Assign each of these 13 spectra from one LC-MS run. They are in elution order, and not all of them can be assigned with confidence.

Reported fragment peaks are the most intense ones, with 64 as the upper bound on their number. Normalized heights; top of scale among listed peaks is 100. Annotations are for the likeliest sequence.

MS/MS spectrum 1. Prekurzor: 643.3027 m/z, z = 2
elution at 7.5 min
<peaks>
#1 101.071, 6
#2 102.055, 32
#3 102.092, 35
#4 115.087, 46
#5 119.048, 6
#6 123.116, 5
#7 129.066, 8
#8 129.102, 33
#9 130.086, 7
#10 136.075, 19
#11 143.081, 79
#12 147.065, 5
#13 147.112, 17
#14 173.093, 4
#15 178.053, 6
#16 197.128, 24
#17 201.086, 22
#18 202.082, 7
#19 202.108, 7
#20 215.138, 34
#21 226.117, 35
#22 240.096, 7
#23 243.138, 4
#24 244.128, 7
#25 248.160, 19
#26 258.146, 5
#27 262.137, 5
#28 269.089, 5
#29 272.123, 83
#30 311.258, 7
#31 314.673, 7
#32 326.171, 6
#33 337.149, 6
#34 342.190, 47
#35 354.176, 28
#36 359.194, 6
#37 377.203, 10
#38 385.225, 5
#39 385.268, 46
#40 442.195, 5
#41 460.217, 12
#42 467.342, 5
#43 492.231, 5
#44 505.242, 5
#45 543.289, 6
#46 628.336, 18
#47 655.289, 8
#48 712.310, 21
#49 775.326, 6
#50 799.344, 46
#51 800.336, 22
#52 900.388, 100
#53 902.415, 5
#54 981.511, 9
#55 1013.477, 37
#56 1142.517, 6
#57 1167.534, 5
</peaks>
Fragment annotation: 147.112 (y1), 248.160 (y2), 377.203 (y3), 492.231 (y4), 655.289 (y5), 712.310 (y6), 799.344 (y7), 900.388 (y8), 1013.477 (y9), 1142.517 (y10), 143.081 (b2), 272.123 (b3), 129.102 (y1-H2O), 130.086 (y1-NH3), 359.194 (y3-H2O), 115.087 (a2), 244.128 (a3), 173.093 (int. AE-CO), 197.128 (int. IT-H2O), 201.086 (int. AE), 215.138 (int. IT), 102.055 (immonium E), 136.075 (immonium Y)
Interpretation: AAEITSGYDETK via the M+1 peak [99%]

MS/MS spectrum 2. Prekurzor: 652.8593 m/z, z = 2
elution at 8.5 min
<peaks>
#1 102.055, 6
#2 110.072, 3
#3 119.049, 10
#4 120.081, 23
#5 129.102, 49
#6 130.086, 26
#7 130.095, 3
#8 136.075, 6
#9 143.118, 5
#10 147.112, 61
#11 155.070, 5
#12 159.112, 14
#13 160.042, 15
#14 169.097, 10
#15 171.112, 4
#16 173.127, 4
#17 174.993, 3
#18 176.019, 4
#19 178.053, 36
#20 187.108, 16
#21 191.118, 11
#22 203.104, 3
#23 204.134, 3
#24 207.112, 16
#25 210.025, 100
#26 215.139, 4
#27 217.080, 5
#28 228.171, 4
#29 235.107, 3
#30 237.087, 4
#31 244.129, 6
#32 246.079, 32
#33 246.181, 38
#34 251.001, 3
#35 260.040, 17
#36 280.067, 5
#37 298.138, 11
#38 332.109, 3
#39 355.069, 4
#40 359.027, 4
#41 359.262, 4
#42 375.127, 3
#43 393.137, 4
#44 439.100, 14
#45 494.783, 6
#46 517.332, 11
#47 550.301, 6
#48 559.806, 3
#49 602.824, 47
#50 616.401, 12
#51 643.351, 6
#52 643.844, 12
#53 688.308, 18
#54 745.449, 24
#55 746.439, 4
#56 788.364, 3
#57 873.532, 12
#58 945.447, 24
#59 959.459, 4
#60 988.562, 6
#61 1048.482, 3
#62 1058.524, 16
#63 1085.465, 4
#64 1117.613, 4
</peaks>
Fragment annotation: 147.112 (y1), 246.181 (y2), 359.262 (y3), 517.332 (y5), 616.401 (y6), 745.449 (y7), 873.532 (y8), 988.562 (y9), 494.783 (y9++), 1117.613 (y10), 602.824 (y11++), 187.108 (b2), 688.308 (b6), 945.447 (b9), 1058.524 (b10), 129.102 (y1-H2O), 130.086 (y1-NH3), 228.171 (y2-H2O), 550.301 (y10-H2O++), 169.097 (b2-H2O), 298.138 (b3-H2O), 159.112 (a2), 643.351 (p-H2O++), 643.844 (p-NH3++), 217.080 (int. SE), 244.129 (int. DK), 332.109 (int. SED), 102.055 (immonium E)
Interpretation: VSEDKEVSAIVK via the M+1 peak [99%]

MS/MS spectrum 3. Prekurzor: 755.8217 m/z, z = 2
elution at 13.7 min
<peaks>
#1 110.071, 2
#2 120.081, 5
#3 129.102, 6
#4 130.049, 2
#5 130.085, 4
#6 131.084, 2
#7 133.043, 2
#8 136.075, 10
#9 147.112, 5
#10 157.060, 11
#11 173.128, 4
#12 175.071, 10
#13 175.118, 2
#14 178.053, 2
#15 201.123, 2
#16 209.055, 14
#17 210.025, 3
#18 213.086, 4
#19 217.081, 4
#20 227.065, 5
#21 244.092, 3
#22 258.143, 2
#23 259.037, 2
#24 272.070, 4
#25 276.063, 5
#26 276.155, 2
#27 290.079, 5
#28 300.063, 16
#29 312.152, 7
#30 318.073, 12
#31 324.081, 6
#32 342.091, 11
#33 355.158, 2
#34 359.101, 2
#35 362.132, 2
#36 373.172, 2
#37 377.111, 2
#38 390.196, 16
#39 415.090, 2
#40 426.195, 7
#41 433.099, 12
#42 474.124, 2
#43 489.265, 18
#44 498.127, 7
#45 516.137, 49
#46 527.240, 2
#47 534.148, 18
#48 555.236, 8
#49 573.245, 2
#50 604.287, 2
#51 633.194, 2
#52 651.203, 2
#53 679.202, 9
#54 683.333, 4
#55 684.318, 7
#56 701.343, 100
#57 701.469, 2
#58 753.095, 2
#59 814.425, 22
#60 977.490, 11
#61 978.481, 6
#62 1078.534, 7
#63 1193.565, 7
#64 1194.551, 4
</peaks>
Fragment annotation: 147.112 (y1), 276.155 (y2), 390.196 (y3), 489.265 (y4), 604.287 (y5), 701.343 (y6), 814.425 (y7), 977.490 (y8), 1078.534 (y9), 1193.565 (y10), 318.073 (b2), 433.099 (b3), 534.148 (b4), 129.102 (y1-H2O), 130.085 (y1-NH3), 258.143 (y2-H2O), 373.172 (y3-NH3), 683.333 (y6-H2O), 684.318 (y6-NH3), 300.063 (b2-H2O), 415.090 (b3-H2O), 516.137 (b4-H2O), 679.202 (b5-H2O), 130.049 (a1), 290.079 (a2), 213.086 (int. PD), 217.081 (int. DT), 244.092 (int. NE), 276.063 (int. C[Carbamidomethyl]D), 312.152 (int. PDV), 359.101 (int. C[Carbamidomethyl]DT-H2O), 377.111 (int. C[Carbamidomethyl]DT), 426.195 (int. PDVN), 555.236 (int. PDVNE), 133.043 (immonium C(cam)), 136.075 (immonium Y)
Interpretation: [Acetyl]-DC[Carbamidomethyl]DTYIPDVNEK [90%]

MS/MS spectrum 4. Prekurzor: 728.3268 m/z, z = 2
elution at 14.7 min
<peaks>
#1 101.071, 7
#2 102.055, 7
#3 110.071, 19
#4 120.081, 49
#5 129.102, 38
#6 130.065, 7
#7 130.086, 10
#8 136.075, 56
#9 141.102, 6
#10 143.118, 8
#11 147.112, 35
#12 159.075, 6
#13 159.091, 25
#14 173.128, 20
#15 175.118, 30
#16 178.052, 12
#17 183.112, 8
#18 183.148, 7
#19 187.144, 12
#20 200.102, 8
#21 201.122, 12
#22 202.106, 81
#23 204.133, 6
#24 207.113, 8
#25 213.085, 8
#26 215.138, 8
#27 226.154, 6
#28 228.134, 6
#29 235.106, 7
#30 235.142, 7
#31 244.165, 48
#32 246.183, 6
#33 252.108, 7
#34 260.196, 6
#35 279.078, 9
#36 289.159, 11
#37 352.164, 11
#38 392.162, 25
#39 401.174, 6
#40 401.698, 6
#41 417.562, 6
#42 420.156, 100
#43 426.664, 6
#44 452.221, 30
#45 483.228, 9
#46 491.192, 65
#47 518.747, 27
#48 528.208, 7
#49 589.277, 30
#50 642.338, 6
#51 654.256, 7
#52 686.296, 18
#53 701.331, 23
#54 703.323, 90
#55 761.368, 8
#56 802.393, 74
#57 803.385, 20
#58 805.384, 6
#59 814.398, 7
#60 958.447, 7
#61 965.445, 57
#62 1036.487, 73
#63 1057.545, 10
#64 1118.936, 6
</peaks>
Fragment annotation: 175.118 (y1), 289.159 (y2), 452.221 (y3), 589.277 (y4), 703.323 (y5), 352.164 (y5++), 802.393 (y6), 401.698 (y6++), 965.445 (y7), 483.228 (y7++), 1036.487 (y8), 518.747 (y8++), 420.156 (b3), 491.192 (b4), 654.256 (b5), 686.296 (y5-NH3), 279.078 (a2), 392.162 (a3), 207.113 (int. AY-CO), 235.106 (int. AY), 252.108 (int. NH), 110.071 (immonium H), 136.075 (immonium Y)
Interpretation: C[Pyro-carbamidomethyl]YIAYVNHYNR [70%]; or another sequence or form [30%]

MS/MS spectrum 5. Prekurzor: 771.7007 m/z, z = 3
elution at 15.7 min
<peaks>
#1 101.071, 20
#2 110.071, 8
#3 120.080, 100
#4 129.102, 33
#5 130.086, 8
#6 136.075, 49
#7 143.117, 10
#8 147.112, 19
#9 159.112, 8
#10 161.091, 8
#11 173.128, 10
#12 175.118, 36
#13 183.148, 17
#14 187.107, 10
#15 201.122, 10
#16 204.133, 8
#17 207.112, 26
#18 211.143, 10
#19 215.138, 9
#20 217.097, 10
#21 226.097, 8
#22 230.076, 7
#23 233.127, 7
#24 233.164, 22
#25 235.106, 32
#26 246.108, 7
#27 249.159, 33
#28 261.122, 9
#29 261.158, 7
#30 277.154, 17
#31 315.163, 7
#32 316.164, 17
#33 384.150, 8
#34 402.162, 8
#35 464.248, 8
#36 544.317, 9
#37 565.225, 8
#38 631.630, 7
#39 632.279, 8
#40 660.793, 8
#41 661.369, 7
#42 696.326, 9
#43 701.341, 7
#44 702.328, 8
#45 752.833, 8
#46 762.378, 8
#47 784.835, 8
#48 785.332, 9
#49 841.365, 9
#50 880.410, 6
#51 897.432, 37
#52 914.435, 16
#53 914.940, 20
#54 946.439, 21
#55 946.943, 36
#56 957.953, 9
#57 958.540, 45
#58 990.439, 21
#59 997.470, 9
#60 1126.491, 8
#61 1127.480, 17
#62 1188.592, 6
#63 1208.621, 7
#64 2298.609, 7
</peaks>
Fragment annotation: 175.118 (y1), 696.326 (y5), 1126.491 (y9), 632.279 (y10++), 660.793 (y11++), 784.835 (y13++), 841.365 (y14++), 946.439 (y16++), 235.106 (b2), 752.833 (y13-CH4SO++), 914.435 (y16-CH4SO++), 217.097 (b2-H2O), 316.164 (b3-H2O), 207.112 (a2), 101.071 (immonium Q), 110.071 (immonium H), 120.080 (immonium F), 136.075 (immonium Y), 785.332 (y13++ M+1), 914.940 (y16-CH4SO++ M+1), 946.943 (y16++ M+1)
Interpretation: FSVSPLITM[Oxidation]GHSDLDYTQER via the M+1 peak [90%]

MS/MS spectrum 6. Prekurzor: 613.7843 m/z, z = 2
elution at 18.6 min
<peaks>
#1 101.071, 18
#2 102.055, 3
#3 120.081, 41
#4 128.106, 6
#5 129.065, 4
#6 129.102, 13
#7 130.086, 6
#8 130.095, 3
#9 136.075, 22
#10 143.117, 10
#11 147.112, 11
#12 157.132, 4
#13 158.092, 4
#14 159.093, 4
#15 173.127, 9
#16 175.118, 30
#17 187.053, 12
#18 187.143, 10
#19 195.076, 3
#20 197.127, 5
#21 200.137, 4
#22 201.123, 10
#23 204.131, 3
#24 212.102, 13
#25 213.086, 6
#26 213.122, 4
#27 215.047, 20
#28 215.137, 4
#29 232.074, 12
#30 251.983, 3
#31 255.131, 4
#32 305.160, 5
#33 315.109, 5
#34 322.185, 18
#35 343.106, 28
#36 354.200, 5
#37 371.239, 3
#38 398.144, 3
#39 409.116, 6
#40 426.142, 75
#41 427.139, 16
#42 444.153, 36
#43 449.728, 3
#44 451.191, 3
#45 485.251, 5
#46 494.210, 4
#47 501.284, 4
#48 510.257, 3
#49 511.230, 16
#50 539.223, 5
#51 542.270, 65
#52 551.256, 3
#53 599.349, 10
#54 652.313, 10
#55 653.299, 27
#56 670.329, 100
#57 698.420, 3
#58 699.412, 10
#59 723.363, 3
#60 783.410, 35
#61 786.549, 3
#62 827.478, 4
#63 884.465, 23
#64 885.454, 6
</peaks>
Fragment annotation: 175.118 (y1), 322.185 (y2), 485.251 (y3), 542.270 (y4), 670.329 (y5), 783.410 (y6), 884.465 (y7), 215.047 (b2), 343.106 (b3), 444.153 (b4), 158.092 (y1-NH3), 305.160 (y2-NH3), 653.299 (y5-NH3), 426.142 (b4-H2O), 539.223 (b5-H2O), 187.053 (a2), 315.109 (a3), 187.143 (int. TI-CO), 197.127 (int. TI-H2O), 215.137 (int. TI), 101.071 (immonium Q), 120.081 (immonium F), 136.075 (immonium Y)
Interpretation: C[Pyro-carbamidomethyl]AQTIQGYFR [75%]; or another sequence or form [25%]

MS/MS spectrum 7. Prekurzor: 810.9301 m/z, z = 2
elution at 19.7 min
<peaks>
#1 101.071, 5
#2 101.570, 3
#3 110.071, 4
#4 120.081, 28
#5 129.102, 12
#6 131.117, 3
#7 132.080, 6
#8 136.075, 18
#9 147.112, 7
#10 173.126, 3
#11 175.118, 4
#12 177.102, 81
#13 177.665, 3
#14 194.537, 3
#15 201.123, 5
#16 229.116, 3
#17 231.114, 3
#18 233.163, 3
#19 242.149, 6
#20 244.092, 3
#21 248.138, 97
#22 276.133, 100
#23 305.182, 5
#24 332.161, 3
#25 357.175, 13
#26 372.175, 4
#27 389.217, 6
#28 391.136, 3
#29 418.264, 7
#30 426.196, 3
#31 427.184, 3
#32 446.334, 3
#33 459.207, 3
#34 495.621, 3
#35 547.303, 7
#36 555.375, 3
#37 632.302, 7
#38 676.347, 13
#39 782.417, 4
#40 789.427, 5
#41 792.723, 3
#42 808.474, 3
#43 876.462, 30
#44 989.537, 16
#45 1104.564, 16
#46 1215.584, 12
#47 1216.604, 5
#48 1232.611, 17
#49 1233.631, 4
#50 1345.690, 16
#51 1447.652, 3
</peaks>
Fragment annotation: 147.112 (y1), 305.182 (y3), 418.264 (y4), 547.303 (y5), 676.347 (y6), 789.427 (y7), 876.462 (y8), 989.537 (y9), 1104.564 (y10), 1232.611 (y11), 276.133 (b2), 389.217 (b3), 632.302 (b5), 129.102 (y1-H2O), 201.123 (y2-NH3), 1215.584 (y11-NH3), 177.102 (a1), 248.138 (a2), 229.116 (int. DI), 242.149 (int. IQ), 244.092 (int. QD), 357.175 (int. IQD), 372.175 (int. IEE), 459.207 (int. SIEE), 101.071 (immonium Q), 120.081 (immonium F)
Interpretation: [Carbamidomethyl]-FAIQDISIEELSAK [70%]; or another sequence or form [30%]

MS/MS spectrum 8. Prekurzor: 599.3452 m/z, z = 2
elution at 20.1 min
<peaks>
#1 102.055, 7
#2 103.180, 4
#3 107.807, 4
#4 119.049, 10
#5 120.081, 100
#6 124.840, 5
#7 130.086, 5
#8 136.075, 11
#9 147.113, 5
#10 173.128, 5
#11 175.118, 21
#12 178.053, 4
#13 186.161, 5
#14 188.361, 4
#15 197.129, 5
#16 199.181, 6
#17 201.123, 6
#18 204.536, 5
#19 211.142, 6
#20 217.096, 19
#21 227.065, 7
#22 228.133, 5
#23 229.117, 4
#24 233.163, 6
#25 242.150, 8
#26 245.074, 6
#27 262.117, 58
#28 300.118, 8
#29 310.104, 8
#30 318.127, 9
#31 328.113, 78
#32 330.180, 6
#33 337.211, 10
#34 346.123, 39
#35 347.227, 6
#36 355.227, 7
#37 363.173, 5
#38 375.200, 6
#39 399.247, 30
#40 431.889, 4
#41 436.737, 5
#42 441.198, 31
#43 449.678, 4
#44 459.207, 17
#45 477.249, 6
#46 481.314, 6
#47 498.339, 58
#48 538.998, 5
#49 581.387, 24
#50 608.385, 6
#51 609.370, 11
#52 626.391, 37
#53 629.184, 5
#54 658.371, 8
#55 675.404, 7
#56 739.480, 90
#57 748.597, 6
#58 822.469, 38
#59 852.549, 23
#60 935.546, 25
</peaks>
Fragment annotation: 175.118 (y1), 498.339 (y4), 626.391 (y5), 739.480 (y6), 245.074 (b2), 346.123 (b3), 459.207 (b4), 481.314 (y4-NH3), 609.370 (y5-NH3), 227.065 (b2-H2O), 328.113 (b3-H2O), 441.198 (b4-H2O), 318.127 (a3), 211.142 (int. PI), 242.150 (int. LQ), 102.055 (immonium E)
Interpretation: [Formyl]-SETLLQPILR [85%]; or another sequence or form [15%]

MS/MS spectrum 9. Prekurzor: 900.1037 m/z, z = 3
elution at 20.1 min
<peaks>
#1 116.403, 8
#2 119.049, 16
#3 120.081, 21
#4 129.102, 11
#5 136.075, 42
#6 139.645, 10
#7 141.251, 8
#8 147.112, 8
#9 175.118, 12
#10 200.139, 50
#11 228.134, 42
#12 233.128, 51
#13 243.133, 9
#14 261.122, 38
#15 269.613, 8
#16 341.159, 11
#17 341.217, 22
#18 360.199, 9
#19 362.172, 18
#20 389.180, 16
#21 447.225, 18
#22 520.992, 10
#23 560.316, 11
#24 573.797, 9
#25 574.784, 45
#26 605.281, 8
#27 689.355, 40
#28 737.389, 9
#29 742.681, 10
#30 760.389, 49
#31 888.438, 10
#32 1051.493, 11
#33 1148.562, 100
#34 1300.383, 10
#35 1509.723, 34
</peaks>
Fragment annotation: 175.118 (y1), 360.199 (y3), 447.225 (y4), 560.316 (y5), 689.355 (y6), 760.389 (y7), 888.438 (y8), 1148.562 (y10), 574.784 (y10++), 1509.723 (y13), 228.134 (b2), 341.217 (b3), 200.139 (a2), 233.128 (int. PY-CO), 243.133 (int. LE), 261.122 (int. PY), 341.159 (int. PGW), 362.172 (int. YTP), 389.180 (int. PYQ), 136.075 (immonium Y)
Interpretation: NILENPGWYTPYTPYQAEISQGR via the M+1 peak [99%]

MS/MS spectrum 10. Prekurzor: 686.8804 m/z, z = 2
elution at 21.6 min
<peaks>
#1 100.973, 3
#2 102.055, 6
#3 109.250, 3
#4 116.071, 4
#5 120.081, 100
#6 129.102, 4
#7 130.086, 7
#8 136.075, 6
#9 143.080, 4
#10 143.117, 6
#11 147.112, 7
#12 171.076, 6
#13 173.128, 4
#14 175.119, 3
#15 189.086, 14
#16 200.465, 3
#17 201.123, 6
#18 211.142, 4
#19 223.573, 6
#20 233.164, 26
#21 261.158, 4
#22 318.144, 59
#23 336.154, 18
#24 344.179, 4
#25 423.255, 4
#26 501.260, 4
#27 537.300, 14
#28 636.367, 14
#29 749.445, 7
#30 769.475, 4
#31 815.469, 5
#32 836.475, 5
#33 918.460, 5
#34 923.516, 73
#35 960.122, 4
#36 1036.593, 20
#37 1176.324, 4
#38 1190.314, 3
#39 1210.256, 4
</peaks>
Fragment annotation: 147.112 (y1), 423.255 (y3), 537.300 (y4), 636.367 (y5), 749.445 (y6), 836.475 (y7), 923.516 (y8), 1036.593 (y9), 189.086 (b2), 336.154 (b3), 129.102 (y1-H2O), 130.086 (y1-NH3), 171.076 (b2-H2O), 318.144 (b3-H2O), 173.128 (int. IS-CO), 201.123 (int. IS), 233.164 (int. FI-CO), 261.158 (int. FI), 120.081 (immonium F), 136.075 (immonium Y)
Interpretation: STFISSLVNYLK via the M+1 peak [99%]

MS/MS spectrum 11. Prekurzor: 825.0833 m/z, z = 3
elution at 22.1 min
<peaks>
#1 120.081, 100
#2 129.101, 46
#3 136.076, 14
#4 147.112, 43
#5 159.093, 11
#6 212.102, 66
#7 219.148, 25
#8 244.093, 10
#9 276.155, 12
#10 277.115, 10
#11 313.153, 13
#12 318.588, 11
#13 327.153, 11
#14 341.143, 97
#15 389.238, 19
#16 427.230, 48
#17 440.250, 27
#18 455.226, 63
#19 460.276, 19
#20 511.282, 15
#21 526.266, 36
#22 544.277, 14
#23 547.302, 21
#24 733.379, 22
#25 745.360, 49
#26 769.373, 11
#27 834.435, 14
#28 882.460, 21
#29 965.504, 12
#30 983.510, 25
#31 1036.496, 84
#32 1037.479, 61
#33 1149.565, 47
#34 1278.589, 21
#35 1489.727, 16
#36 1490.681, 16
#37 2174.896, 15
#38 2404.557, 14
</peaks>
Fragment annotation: 147.112 (y1), 276.155 (y2), 389.238 (y3), 460.276 (y4), 547.302 (y5), 733.379 (y6), 834.435 (y7), 1036.496 (y9), 1149.565 (y10), 1489.727 (y13), 745.360 (y13++), 544.277 (b5), 769.373 (b8), 882.460 (b9), 983.510 (b10), 129.101 (y1-H2O), 455.226 (b4-H2O), 526.266 (b5-H2O), 965.504 (b10-H2O), 212.102 (int. PN), 244.093 (int. NE), 341.143 (int. PNE), 440.250 (int. PAGLT), 120.081 (immonium F), 159.093 (immonium W)
Interpretation: EPFVAPAGLTPNEIDSTWSALEK via the M+1 peak [99%]

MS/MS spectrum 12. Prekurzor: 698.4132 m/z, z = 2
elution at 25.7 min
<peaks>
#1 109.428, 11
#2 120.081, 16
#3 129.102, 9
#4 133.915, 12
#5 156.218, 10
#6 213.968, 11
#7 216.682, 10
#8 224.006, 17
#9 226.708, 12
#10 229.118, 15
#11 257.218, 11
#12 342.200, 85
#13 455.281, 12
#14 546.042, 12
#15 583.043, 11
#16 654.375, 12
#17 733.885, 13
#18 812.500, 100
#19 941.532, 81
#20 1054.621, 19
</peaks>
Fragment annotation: 812.500 (y7), 941.532 (y8), 1054.621 (y9), 229.118 (b2), 342.200 (b3), 455.281 (b4)
Interpretation: [Formyl]-SLLIEPLNIISR [30%]; or S[Formyl]LLIEPLNIISR [5%]; or another sequence or form [65%]
The site of the modification is ambiguous.

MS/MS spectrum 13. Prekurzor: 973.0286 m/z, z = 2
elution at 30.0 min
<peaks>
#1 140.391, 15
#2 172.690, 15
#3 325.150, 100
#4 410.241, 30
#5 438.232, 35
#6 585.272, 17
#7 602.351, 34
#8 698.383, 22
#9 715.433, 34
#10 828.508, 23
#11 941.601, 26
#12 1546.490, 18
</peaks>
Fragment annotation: 602.351 (y5), 715.433 (y6), 828.508 (y7), 941.601 (y8), 325.150 (b3-NH3), 438.232 (b4-NH3), 585.272 (b5-NH3)
Interpretation: QVNLM[Oxidation]DSAQLILDNLLK via the M+1 peak [90%]

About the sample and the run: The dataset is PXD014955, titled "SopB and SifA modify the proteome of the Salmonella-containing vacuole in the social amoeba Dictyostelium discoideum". Species in the dataset: Dictyostelium discoideum and Salmonella enterica subsp. enterica serovar Typhimurium str. 14028S. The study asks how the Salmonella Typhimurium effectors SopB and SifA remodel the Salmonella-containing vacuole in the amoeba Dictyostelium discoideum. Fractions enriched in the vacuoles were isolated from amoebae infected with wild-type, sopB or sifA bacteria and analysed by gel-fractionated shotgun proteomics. Conditions of this sample: fraction: gel slice 3. Protein cleavage by trypsin. Fragmentation was carried out by HCD, with Q Exactive as the instrument.